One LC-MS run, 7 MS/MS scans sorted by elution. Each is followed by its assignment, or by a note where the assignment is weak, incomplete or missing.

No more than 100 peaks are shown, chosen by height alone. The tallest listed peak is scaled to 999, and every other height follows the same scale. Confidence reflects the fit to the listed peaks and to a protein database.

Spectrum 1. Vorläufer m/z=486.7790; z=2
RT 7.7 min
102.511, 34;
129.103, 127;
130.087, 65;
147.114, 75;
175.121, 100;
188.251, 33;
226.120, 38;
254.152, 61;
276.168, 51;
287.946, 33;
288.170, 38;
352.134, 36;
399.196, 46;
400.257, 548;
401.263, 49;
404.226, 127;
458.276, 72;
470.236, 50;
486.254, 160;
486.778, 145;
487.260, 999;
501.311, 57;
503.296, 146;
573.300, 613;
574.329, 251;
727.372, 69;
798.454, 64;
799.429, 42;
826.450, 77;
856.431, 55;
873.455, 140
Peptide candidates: {"LTSRDPGVK": "75%"}
Fragment annotation:
147.114 y1
400.257 y4
458.276 b4
573.300 b5
727.372 b7
826.450 b8
129.103 y1-H2O
130.087 y1-NH3
798.454 a8
486.778 parent++
254.152 PGV internal
401.263 y4 13C

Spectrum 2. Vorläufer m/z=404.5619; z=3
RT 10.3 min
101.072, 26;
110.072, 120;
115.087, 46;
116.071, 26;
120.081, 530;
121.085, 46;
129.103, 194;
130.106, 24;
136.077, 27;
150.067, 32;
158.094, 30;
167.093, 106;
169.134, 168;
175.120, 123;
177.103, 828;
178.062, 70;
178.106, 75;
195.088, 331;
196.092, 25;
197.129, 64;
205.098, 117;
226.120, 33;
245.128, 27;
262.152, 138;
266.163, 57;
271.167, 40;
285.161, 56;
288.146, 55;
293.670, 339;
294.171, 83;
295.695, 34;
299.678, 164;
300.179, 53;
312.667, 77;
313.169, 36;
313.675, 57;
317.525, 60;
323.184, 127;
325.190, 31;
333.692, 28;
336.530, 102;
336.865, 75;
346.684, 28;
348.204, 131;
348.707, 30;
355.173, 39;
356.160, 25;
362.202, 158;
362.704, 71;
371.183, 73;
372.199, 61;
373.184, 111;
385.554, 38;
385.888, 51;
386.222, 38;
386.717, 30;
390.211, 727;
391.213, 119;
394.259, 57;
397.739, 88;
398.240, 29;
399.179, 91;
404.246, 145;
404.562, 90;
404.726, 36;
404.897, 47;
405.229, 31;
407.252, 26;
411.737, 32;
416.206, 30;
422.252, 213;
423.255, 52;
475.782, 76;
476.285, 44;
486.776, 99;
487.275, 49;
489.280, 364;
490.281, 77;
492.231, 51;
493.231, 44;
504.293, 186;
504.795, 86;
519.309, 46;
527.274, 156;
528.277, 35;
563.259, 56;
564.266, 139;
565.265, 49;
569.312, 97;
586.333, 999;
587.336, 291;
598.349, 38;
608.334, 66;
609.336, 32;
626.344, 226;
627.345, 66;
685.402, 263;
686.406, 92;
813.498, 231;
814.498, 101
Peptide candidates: no reliable match

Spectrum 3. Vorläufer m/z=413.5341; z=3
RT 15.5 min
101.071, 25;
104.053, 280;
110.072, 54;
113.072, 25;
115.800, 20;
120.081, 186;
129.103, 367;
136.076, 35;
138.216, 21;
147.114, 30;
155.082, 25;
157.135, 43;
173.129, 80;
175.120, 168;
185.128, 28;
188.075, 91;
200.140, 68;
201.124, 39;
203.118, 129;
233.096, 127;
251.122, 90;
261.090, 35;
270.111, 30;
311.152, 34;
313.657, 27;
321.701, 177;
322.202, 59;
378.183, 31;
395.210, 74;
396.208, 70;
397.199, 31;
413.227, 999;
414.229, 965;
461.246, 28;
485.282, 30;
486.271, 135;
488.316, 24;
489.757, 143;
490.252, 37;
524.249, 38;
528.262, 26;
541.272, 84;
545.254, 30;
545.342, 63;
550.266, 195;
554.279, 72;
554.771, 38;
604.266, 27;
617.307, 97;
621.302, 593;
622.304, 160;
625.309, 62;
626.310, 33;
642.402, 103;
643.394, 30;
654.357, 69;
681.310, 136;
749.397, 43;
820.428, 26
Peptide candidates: no confident match

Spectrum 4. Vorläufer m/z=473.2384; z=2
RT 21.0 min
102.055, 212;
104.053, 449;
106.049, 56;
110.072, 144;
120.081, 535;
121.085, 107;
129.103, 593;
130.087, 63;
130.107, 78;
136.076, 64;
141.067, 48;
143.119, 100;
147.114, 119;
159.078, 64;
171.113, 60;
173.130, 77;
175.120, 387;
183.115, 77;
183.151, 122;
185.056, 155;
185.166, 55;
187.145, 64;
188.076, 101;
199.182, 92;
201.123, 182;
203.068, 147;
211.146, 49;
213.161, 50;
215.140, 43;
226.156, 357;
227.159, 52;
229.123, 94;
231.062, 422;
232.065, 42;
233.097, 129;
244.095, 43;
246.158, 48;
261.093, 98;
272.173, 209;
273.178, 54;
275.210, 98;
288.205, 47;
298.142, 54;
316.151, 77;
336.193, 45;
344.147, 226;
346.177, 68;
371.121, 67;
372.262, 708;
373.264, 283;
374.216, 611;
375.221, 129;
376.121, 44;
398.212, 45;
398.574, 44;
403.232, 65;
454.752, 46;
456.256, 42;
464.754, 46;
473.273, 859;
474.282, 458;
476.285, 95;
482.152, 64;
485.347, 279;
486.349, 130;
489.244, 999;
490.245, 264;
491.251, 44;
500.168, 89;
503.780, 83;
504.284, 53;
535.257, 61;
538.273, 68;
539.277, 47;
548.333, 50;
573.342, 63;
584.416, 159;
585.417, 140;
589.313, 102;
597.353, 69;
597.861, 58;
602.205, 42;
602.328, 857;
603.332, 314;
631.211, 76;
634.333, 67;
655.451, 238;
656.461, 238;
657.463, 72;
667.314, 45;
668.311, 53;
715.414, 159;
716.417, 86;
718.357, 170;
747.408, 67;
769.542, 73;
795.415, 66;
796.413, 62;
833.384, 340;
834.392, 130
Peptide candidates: {"DDILEANR": "40%"}
Fragment annotation:
175.120 y1
489.244 y4
602.328 y5
715.414 y6
231.062 b2
344.147 b3
203.068 a2
316.151 a3
102.055 immonium E
232.065 b2 13C
490.245 y4 13C
491.251 y4 13C2
603.332 y5 13C
716.417 y6 13C

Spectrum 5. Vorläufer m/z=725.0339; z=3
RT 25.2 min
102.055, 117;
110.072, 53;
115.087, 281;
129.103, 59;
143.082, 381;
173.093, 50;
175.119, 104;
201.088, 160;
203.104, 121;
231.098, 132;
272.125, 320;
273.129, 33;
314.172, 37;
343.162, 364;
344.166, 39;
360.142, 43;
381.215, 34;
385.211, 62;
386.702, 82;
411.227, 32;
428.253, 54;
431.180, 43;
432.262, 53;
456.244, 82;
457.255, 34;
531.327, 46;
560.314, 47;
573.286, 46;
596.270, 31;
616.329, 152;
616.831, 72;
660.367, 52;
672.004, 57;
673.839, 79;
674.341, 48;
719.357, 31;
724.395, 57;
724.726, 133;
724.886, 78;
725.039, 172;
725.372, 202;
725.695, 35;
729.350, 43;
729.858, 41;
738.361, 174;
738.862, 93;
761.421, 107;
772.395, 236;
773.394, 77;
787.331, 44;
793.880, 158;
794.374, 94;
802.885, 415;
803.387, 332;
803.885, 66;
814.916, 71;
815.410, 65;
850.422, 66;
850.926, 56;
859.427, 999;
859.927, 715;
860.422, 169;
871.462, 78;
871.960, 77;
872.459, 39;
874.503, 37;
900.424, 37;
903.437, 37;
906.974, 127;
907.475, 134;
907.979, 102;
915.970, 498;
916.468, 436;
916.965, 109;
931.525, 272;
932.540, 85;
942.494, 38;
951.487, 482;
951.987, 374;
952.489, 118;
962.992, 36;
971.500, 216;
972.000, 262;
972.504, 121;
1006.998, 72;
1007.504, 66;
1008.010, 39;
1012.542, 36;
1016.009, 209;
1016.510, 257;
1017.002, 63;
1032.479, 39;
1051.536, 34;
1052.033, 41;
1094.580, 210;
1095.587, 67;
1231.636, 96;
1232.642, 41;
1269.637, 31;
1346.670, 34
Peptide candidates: {"TEEAIQRLAEEMPDEKQR": "90%"}
Mods: none
Chemical formula: C89H149N27O34S
Calculated monoisotopic mass: 2172.0481 Da
Share of listed intensity explained: 9%
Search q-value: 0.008
Residues the ladder does not order: T1-E2, I5-A9, P13-D14, E15-Q17
Fragment annotation:
175.119 y1
560.314 y4
772.395 y6
386.702 y6++
903.437 y7
1032.479 y8
231.098 b2
360.142 b3
431.180 b4
1012.542 b9
962.992 y16-H2O++
203.104 a2
719.357 parent-NH3+++
102.055 immonium E
773.394 y6 13C

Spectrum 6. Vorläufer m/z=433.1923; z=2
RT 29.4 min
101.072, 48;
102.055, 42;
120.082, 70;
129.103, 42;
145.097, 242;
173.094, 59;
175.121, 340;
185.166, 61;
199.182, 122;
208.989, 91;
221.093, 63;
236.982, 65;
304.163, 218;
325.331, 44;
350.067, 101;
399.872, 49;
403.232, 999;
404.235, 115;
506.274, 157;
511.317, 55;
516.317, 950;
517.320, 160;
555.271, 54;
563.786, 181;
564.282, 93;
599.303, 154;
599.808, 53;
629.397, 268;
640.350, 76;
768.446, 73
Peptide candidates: none found

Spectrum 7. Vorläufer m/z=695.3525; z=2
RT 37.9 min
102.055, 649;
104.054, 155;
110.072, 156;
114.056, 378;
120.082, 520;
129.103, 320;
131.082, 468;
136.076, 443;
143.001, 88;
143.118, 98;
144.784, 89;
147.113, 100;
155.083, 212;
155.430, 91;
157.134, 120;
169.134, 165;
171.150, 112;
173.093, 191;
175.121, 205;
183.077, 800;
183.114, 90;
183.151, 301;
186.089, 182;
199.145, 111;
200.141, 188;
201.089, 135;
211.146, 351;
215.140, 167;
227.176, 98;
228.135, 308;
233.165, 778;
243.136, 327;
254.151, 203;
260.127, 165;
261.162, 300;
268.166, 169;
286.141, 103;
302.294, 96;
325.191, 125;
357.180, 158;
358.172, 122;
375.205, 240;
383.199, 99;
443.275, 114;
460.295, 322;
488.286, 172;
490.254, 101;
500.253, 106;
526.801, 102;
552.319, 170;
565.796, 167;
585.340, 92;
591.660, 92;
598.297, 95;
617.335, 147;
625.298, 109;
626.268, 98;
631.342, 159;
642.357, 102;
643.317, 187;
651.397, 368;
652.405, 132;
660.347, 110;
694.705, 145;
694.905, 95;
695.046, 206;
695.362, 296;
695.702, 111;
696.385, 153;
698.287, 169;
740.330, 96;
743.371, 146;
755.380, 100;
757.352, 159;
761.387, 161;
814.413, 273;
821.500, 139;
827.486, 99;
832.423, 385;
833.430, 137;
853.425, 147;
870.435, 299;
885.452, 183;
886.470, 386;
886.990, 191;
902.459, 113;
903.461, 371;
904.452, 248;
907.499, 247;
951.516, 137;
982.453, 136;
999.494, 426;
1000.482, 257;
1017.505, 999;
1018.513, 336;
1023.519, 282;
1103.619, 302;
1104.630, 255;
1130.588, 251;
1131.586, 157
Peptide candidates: no reliable match

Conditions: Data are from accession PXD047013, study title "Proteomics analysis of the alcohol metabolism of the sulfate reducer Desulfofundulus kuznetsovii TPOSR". The sample originates from Desulfofundulus sp. TPOSR. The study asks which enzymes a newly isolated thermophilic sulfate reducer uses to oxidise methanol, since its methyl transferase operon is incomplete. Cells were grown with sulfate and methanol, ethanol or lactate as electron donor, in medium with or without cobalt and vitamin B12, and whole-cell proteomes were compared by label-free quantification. Conditions of this sample: strain: TPOSR (DSM 110707); genome: GCF_011393055.1; material: cells; treatment: lactate (20 mM) as electron donor; time: mid-exponential phase. Proteins were proteolysed with trypsin. These are HCD spectra acquired on Orbitrap Exploris 480.